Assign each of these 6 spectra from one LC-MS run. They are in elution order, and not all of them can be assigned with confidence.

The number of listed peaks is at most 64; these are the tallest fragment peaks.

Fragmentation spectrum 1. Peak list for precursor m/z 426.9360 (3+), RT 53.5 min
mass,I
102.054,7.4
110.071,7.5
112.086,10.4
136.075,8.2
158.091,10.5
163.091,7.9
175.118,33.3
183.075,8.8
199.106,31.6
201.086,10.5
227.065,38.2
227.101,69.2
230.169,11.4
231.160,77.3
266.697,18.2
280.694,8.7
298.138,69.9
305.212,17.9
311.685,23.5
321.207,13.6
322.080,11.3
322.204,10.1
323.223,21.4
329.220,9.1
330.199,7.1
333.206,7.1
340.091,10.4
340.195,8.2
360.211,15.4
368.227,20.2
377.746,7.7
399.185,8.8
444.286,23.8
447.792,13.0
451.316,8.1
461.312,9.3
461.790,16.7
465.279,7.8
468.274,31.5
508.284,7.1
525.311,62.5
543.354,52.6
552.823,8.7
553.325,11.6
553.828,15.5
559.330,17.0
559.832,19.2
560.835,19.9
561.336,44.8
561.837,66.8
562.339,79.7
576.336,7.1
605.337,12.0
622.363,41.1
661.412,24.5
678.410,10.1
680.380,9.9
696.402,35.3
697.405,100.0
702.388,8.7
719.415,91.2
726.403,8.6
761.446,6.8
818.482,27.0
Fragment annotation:
imm R-NH3 112.086
y1-NH3 158.091
y1 175.118
b1²⁺ 231.160
b2²⁺ 280.694
cleaved tag 305.212
y6²⁺ 311.685
b3²⁺ 329.220
y3-NH3 340.195
y7²⁺ 360.211
b4²⁺ 377.746
b1 461.312
b6²⁺ 461.790
y5-NH3 508.284
y5 525.311
b2-NH3 543.354
y6-NH3 605.337
y6 622.363
y7-NH3 702.388
y7 719.415
y8 818.482
Peptide call: (tmtpro)-RVPPPALS(-h2o)R (prob. 0.90)
Elemental formula: C52[13C]7H100N16[15N]2O13 | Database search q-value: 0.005

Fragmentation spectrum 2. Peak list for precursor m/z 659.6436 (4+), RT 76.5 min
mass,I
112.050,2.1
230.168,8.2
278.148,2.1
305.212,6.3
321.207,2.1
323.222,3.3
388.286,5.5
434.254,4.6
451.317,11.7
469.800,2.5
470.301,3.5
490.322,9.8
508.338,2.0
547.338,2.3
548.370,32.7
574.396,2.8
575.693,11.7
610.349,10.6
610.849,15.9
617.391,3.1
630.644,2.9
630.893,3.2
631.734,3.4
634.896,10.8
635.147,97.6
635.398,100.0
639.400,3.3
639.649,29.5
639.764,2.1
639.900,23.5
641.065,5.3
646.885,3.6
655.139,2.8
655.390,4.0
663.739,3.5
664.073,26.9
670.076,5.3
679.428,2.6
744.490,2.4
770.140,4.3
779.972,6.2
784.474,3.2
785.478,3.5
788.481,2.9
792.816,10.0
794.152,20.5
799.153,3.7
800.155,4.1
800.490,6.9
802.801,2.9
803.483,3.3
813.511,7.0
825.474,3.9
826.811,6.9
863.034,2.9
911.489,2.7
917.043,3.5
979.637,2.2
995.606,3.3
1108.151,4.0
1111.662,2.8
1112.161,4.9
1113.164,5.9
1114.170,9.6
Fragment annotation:
cleaved tag 305.212
b1 434.254
y1 451.317
b3²⁺ 490.322
b2 547.338
y2 548.370
b7³⁺ 575.693
y3-H3PO4 617.391
precursor-H3PO4⁴⁺ 635.147
precursor-H3PO4⁴⁺+i 635.398
b9³⁺ 641.065
b6²⁺ 646.885
precursor-H2O⁴⁺ 655.139
precursor-NH3⁴⁺ 655.390
y9-H3PO4²⁺ 779.972
y5-H3PO4 813.511
b7²⁺ 863.034
y5 911.489
b3 979.637
b10-H3PO4²⁺ 995.606
Peptide call: (tmtpro)-EIK(tmtpro)PSEK(tmtpro)PVS(ph)PK(tmtpro) (prob. 0.75)

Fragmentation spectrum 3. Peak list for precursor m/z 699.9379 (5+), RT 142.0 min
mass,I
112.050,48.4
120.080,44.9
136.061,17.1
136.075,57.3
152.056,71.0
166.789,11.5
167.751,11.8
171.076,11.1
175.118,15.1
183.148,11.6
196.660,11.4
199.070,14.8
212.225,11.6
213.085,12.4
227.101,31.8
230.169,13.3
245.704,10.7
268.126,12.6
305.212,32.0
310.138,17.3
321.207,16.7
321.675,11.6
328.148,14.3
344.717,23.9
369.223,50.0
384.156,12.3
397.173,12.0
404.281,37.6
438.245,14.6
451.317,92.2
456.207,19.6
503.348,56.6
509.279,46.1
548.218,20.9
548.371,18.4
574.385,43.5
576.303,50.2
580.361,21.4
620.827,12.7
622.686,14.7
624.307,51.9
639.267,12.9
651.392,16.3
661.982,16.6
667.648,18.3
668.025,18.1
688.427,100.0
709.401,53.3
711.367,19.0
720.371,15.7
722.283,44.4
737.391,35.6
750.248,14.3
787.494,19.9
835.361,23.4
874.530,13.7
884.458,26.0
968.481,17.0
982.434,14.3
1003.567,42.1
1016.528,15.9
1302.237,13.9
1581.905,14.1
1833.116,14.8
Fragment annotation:
imm F 120.080
imm Y 136.075
y1 175.118
int EP 227.101
cleaved tag 305.212
int PET-H2O 310.138
int PET 328.148
y3 369.223
b1 404.281
y4-H3PO4 438.245
int PETQ 456.207
b2 503.348
y5-H3PO4 509.279
b3 574.385
y6-H3PO4 624.307
b4 688.427
y6 722.283
y7-H3PO4 737.391
b5 787.494
y7 835.361
b6 874.530
y8-H3PO4 884.458
y8 982.434
b7 1003.567
Peptide call: (tmtpro)-VVANVSEPETQYSVLNSNDYFIDAS(ph)PPR (prob. 0.99)
Elemental formula: C145[13C]7H233N36[15N]2O54P | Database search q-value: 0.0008

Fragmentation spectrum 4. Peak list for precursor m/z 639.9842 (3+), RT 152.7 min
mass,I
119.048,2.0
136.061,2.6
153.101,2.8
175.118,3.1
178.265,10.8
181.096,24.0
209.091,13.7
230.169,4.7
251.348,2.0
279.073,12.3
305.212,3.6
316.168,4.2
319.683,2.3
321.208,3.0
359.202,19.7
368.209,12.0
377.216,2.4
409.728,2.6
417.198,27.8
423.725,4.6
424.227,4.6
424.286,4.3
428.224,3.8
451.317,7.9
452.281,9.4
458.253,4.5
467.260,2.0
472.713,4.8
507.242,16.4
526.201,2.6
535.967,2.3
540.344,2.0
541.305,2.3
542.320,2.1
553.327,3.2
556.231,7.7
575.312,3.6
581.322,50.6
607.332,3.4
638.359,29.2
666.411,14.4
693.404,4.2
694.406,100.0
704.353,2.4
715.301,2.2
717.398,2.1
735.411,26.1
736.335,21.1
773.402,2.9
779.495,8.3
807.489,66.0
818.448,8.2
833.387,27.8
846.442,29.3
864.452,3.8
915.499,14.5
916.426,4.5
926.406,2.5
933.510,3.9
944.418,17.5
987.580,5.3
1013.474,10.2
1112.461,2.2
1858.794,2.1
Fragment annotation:
y1 175.118
int PT(ph) 279.073
cleaved tag 305.212
y6-H3PO4²⁺ 319.683
y3 359.202
y7-H3PO4²⁺ 368.209
y7²⁺ 417.198
a1 424.286
y4-H3PO4 428.224
b1 452.281
y9-H3PO4²⁺ 507.242
y4 526.201
y5-H3PO4 541.305
a2 553.327
y9²⁺ 556.231
b2 581.322
y6-H3PO4 638.359
a3 666.411
b3 694.406
y7-H3PO4 735.411
y6 736.335
a4 779.495
b4 807.489
y7 833.387
y8-H3PO4 916.426
b6-H3PO4 987.580
y9-H3PO4 1013.474
Peptide call: (tmtpro)-FELLPT(ph)PPLS(ph)PSR (prob. 0.99)
Elemental formula: C76[13C]7H135N17[15N]2O28P2 | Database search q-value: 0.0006

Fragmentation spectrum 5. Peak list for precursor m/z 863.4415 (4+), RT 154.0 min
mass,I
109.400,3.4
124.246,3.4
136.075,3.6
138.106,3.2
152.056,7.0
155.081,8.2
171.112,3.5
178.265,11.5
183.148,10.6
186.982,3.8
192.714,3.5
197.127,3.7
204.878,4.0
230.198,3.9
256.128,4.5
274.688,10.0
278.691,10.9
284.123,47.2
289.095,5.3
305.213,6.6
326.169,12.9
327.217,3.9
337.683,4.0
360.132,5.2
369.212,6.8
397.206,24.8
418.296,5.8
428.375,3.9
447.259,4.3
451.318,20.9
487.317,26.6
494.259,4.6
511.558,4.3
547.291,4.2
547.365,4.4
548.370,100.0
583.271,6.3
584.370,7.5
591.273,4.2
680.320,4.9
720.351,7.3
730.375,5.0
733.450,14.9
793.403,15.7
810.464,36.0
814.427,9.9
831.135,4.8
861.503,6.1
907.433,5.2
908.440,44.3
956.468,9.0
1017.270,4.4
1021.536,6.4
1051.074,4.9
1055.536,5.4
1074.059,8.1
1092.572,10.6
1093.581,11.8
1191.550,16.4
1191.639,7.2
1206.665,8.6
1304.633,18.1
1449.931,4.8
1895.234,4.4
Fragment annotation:
imm Y 136.075
int PG 155.081
int VA 171.112
y2²⁺ 274.688
int EPG 284.123
int C(cam)Q 289.095
cleaved tag 305.213
int PID 326.169
int AC(cam)Q 360.132
int PGEI 397.206
b1 418.296
int ALYV 447.259
y1 451.318
b2-H3PO4 487.317
int PGEIP 494.259
y2 548.370
b3-H3PO4 584.370
y4 733.450
b5-H3PO4 810.464
y5 861.503
b5 908.440
y6 1021.536
y17²⁺ 1074.059
y7 1092.572
b8-H3PO4 1093.581
b8 1191.550
y8 1191.639
b9-H3PO4 1206.665
b9 1304.633
Peptide call: (tmtpro)-LS(ph)PPEPGEIPIDAPDALYVAC(cam)QGQPK(tmtpro) (prob. 0.98)
Elemental formula: C139[13C]14H243N32[15N]4O49PS | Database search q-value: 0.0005

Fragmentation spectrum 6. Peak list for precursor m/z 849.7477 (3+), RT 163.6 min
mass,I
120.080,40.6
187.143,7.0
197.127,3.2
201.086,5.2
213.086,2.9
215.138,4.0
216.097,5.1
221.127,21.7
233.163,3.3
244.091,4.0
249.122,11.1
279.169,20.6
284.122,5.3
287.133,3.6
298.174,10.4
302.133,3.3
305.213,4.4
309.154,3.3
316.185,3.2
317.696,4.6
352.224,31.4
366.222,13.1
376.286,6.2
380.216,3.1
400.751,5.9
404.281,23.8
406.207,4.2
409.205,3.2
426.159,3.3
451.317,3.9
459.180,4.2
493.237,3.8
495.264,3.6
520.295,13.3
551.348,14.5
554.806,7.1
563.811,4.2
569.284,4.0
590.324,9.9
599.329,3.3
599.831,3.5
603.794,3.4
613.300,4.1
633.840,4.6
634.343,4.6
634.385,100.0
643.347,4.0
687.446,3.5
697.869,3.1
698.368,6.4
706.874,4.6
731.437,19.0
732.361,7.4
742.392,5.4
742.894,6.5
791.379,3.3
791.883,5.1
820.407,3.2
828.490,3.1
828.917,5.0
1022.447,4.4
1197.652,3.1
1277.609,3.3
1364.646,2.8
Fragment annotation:
imm F 120.080
int TL-CO 187.143
int TL-H2O 197.127
int AE 201.086
int TL 215.138
int SQ 216.097
int TF-CO 221.127
int AGD 244.091
int TF 249.122
y2 279.169
int AET-H2O 284.122
int ASQ 287.133
int TLT-H2O 298.174
int AET 302.133
cleaved tag 305.213
int PPN 309.154
int TLT 316.185
a1 376.286
y3 380.216
b1 404.281
int PPPN 406.207
int PPPNS 493.237
b2 551.348
b3-H3PO4 634.385
b4-H3PO4 731.437
b3 732.361
b5-H3PO4 828.490
b9-H3PO4 1197.652
b9-H2O 1277.609
b10-H2O 1364.646
Peptide call: (tmtpro)-VFT(ph)PPPNSASQAGDAETLTFI (prob. 0.90)
Elemental formula: C105[13C]7H173N24[15N]2O39P | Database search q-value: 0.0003

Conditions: Sample details: fraction: 1. Digestion: trypsin. For these spectra the fragmentation method was HCD.